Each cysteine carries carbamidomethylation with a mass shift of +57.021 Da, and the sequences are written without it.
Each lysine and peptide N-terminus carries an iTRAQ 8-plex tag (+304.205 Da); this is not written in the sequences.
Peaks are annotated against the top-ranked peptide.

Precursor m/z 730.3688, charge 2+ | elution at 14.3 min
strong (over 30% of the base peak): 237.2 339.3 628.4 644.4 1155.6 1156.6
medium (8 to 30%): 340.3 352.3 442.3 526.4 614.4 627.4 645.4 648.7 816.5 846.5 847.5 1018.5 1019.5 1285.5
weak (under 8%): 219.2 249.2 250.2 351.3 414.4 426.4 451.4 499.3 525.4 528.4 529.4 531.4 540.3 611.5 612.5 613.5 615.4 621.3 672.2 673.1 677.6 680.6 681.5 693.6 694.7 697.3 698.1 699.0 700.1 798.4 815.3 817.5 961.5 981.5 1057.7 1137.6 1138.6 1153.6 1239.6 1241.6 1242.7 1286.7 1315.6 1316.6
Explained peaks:
* 531.4 = y4
* 644.4 = y5
* 846.5 = y7
* 961.5 = y8
* 1018.5 = y9
* 442.3 = b1
* 499.3 = b2
* 614.4 = b3
* 816.5 = b5
* 1057.7 = b7
* 1285.5 = b9
* 627.4 = y5-NH3
* 798.4 = b5-H2O
* 1153.6 = b8-NH3
* 414.4 = a1
* 615.4 = b3 iso1
* 645.4 = y5 iso1
* 817.5 = b5 iso1
* 847.5 = y7 iso1
* 1019.5 = y9 iso1
* 1286.7 = b9 iso1
Assignment: HGDSDLQLDR
How sure: probable
Chemical formula: C53[13C]7H98N19[15N]O22
Monoisotopic mass: 1458.7370 Da
Explained intensity: 36%
Protein: Tubulin beta-5 chain (Tubb5, P69897)
Residues: 37-46
Measured neutral mass: 1458.723 Da
Specificity: one end was not made by the enzyme

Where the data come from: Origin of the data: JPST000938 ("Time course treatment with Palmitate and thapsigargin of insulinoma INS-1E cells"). Sample origin: Rattus rattus. Experimental condition: material: INS-1E insulinoma cells; strain: INS-1E. The proteins were cleaved with trypsin. How were the spectra acquired? On LTQ Orbitrap Velos, using CID. MS2 resolution: low (0.5 m/z tolerance).